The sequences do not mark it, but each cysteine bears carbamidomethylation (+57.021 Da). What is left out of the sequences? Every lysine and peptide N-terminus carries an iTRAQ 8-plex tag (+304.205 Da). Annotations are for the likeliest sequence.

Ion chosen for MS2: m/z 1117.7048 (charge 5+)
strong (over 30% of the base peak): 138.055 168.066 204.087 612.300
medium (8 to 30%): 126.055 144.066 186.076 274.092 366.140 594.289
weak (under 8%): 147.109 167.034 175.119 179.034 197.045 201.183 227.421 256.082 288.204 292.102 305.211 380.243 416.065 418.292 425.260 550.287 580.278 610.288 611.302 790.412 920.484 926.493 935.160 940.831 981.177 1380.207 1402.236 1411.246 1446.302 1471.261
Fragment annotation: no assignments
Proposed peptide: none found

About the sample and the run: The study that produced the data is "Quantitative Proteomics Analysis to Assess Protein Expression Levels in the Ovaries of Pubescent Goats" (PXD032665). Species sampled: Capra hircus. Sample conditions: strain: Anhui white goat; material: ovary; itraq mix: prepubertal and pubertal ovaries. Digest: trypsin. Recorded on Q Exactive HF.